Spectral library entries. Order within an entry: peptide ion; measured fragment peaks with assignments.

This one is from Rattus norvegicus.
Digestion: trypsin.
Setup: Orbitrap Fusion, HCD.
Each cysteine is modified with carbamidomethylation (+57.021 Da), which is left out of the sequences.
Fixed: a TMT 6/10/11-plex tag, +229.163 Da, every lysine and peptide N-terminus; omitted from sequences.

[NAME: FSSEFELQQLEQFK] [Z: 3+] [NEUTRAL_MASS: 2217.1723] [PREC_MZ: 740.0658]
m/z          intensité    attribution
======================================
120.081      290          F immonium
133.061      46
187.145      36
197.129      101
212.103      77
214.156      39           int LQ-CO
215.139      49           int EL-CO
225.124      49           int EL-H2O
230.171      375          intact tag
231.113      48
239.114      74
240.098      136
242.150      125          int LQ
243.135      36           int EL
246.145      35
248.181      36
257.125      45           int QQ
277.119      78           int EF
317.201      49
349.245      36           a1
353.183      70
376.278      518          y1
377.240      122          b1
464.272      77           b2
523.346      404          y2
551.305      98           b3
559.331      55
634.379      129          y3-NH3
651.405      250          y3
652.353      120          a4
662.337      47           b4-H2O
674.359      49
680.348      723          b4
691.364      78
694.911      40
708.407      70
708.909      119
762.438      80           y4-H2O
765.451      45
780.448      318          y4
789.385      84
790.433      66
799.422      116          a5
799.963      33
808.968      47
827.417      434          b5
834.473      42
838.487      38
843.479      71
852.484      36
889.501      45
893.533      158          y5
902.470      58
928.465      212          a6
956.459      999          b6
1004.568     40           y6-NH3
1021.591     41           y6
1033.511     32
1034.513     48
1041.548     52           a7
1069.544     216          b7
1086.569     45
1147.597     38
1197.603     78           b8
//
Confidence: 0.99

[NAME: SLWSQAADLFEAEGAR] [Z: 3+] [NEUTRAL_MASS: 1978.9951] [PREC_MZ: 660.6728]
m/z          intensité    attribution
======================================
120.081      321          F immonium
136.076      99
158.092      164          y1-NH3
159.092      256          W immonium
169.134      159
173.128      106
175.119      403          y1
187.071      67           int AD
187.087      84
201.123      228
216.098      116          int SQ
227.103      100
230.170      179          intact tag
249.123      66           int FE-CO
258.109      135          int AAD
277.118      118          int FE
280.166      356
284.103      69
286.151      91           y3-NH3
287.192      64
294.689      97
298.176      92
302.171      84
303.178      312          y3
308.687      245
317.202      214          b1
344.157      78
365.239      67
402.292      154          a2
407.227      69
422.261      79
430.287      689          b2
432.220      84           y4
450.255      275
451.751      96
458.199      71
503.258      428          y5
556.330      202
569.329      190
574.341      108
588.371      139          a3
597.324      817
616.366      576          b3
627.252      153
632.300      373          y6
644.279      139
685.388      264          b4-H2O
703.398      278          b4
708.377      105
720.424      94
779.368      510          y7
795.424      295
803.460      104          a5
813.446      61           b5-H2O
823.419      999
831.456      272          b5
892.452      218          y8
902.494      110          b6
991.545      65
1007.478     229          y9
1078.515     167          y10
1088.557     290          b8
1102.577     86
1149.552     89           y11
//
Confidence: 0.99

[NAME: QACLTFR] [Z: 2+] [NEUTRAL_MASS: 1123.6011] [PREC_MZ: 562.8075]
m/z          intensité    attribution
======================================
120.081      414          F immonium
133.043      99           C(cam) immonium
158.092      278          y1-NH3
173.149      86
175.119      690          y1
176.160      79
186.153      82
188.159      107
190.097      151
215.139      107
221.128      212
230.170      999          intact tag
232.075      199
237.168      94
246.127      90
247.197      102
248.181      101
249.123      86
305.161      255          y2-NH3
322.187      127          y2
330.234      212          a1
357.159      107          int CLT-H2O
358.229      511          b1
375.170      110          int CLT
376.276      425
386.219      112
402.218      78
406.209      95           y3-NH3
415.738      241
420.729      89
423.235      102          y3
429.266      505          b2
429.735      327
446.292      108
472.280      199
473.329      947
486.278      91
498.288      235
536.801      84
550.798      152
589.296      848          b3
600.330      138
622.867      125
674.385      199          a4
696.350      98           y5
702.381      297          b4
759.401      102
767.386      276          y6
775.433      82           a5
785.418      164          b5-H2O
803.428      194          b5
830.466      166
840.452      116
858.462      149
895.444      130
943.551      131
949.456      97
952.466      101
966.481      459
967.480      469
969.490      420
970.488      430
1072.593     220
1100.588     127
//
Confidence: 0.99

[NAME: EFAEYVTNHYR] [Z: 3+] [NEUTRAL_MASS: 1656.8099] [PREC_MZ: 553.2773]
m/z          intensité    attribution
======================================
120.081      51           F immonium
136.076      547          Y immonium
158.092      23           y1-NH3
175.119      148          y1
187.108      62
190.053      143
192.049      30
230.170      125          intact tag
235.083      34
235.144      45
238.124      46           y3++
241.082      28
248.181      33
252.109      53           int NH
273.135      23           int HY-CO
278.119      54
286.633      22           y4-NH3++
295.146      27           y4++
301.130      43           int HY
305.080      88
307.076      25
321.156      36           y2-NH3
323.156      24
331.218      49           a1
335.147      24           int TNH-H2O
336.131      44
337.157      32           y5-NH3++
338.182      135          y2
345.670      34           y5++
353.157      77           int TNH
359.213      211          b1
376.277      77
415.173      21           int NHY
424.231      21
458.215      60           y3-NH3
459.314      65
475.241      114          y3
478.287      73           a2
489.787      26
506.282      356          b2
516.220      26           int TNHY
523.312      36
549.324      85           a3
555.232      27
572.258      60           y4-NH3
577.319      479          b3
589.284      177          y4
603.843      27
638.372      58
646.306      41
672.322      23           y5-H2O
673.306      95           y5-NH3
678.367      211          a4
690.332      534          y5
702.370      21
705.359      41
706.361      999          b4
772.374      37           y6-NH3
789.400      170          y6
841.430      111          a5
869.425      242          b5
952.463      72           y7
968.493      27           b6
1081.505     21           y8
//
Confidence: 0.99

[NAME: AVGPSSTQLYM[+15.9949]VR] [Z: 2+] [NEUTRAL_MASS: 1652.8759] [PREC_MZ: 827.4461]
m/z          intensité    attribution
======================================
136.075      103          Y immonium
158.092      79           y1-NH3
159.100      75
173.150      40
175.119      302          y1
176.160      46
181.598      156
186.153      73
188.160      82
199.155      80
217.133      33
230.113      49
230.170      999          intact tag
230.176      62
243.145      41
248.181      101
257.160      70           y2-NH3
258.168      81
272.171      68
273.212      378          a1
274.187      107          y2
299.135      34
300.167      96
301.207      592          b1
321.195      39
340.198      62
357.224      61           y3-CH4SO
362.207      65
372.281      178          a2
376.276      85
390.200      75
397.223      51
397.726      55
400.276      235          b2
457.298      190          b3
478.250      32
501.229      52           int PSSTQ
516.297      38
588.356      68
613.385      44           a5
641.382      95           b5
728.413      87           b6
774.929      39
795.947      326
801.464      38           a7
811.454      54           b7-H2O
829.462      32           b7
846.487      33
939.510      34           b8-H2O
950.514      36
957.520      105          b8
958.525      117          b8 isotope
1070.606     32           b9
1071.608     63
1134.600     59
1190.617     65           y11-CH4SO
1191.619     227
1206.677     65
1290.682     136
1361.724     81
1432.757     129
1435.768     76
1436.767     105
1556.064     32
//
Confidence: 0.99

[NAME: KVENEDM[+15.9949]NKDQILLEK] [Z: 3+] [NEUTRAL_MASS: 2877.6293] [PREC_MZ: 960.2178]
m/z          intensité    attribution
======================================
138.055      73
138.656      45
140.419      43
140.713      38
155.126      58
158.136      66
173.149      107
174.708      41
175.119      85
175.680      44
176.160      93
180.481      45
186.153      63
188.160      70
190.676      48
190.815      45
230.170      999          intact tag
248.181      161
271.201      49
272.610      54
273.212      75
275.070      53
293.102      50
297.779      55
309.329      54
333.189      56
376.277      223          y1
386.758      56
484.849      49
505.320      144          y2
520.862      61
559.434      83           a1
565.954      57
586.430      56
587.331      114          b6++
587.429      216          b1
618.403      86           y3
645.168      57
656.370      53
686.499      67           b2
709.489      56
731.486      131          y4
755.961      56
815.541      67           b3
850.504      62
896.376      100
898.583      60
922.014      133
929.579      76           b4
938.888      95           precursor-CH4SO+++
972.634      75           y6
1058.626     80           b5
1173.650     92           b6
1359.163     68
1505.761     70
1785.517     68
//
Confidence: 0.99